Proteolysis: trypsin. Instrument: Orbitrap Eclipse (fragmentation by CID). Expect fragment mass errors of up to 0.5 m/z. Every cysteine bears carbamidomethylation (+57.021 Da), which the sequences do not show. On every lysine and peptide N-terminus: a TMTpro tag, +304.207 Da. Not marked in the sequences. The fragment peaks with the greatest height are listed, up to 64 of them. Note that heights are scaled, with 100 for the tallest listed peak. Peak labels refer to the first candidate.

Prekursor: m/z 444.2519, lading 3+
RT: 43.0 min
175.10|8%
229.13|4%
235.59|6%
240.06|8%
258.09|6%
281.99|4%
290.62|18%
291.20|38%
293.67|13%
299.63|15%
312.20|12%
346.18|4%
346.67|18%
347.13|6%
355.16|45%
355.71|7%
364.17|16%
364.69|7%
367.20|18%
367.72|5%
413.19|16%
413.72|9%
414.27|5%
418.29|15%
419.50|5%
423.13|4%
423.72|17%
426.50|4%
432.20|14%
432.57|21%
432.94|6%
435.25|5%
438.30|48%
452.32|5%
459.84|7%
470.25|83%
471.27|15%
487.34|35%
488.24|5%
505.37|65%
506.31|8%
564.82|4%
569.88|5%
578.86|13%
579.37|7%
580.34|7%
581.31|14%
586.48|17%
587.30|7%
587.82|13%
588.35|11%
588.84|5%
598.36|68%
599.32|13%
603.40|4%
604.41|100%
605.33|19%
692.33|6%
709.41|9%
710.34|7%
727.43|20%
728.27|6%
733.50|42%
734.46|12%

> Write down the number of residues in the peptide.
9 residues long.

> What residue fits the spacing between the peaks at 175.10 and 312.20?
The observed gap, 137.10, agrees with the residue mass of histidine (H), 137.06.

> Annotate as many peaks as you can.
y1 at 175.10, y2 at 312.20, y3 at 413.19, y4 at 470.25, y5 at 598.36, y5^2 at 299.63, y6 at 727.43, y6^2 at 364.17, y7^2 at 413.72, b1 at 418.29, b2 at 505.37, b3 at 604.41, b4 at 733.50, b4^2 at 367.20, b6^2 at 459.84, b8^2 at 578.86, y5-18 at 580.34, y5-17 at 581.31, y6-18 at 709.41, b2-18 at 487.34, b3-18 at 586.48, precursor-18^3 at 438.30, y4 isotope at 471.27, b2-18 isotope at 488.24, b2 isotope at 506.31, b3-18 isotope at 587.30, y5 isotope at 599.32, b3 isotope at 605.33, y6 isotope at 728.27, b4 isotope at 734.46

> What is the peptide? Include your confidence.
#1 LSVEQGTHR [0.99]

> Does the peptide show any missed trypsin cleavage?
None were missed.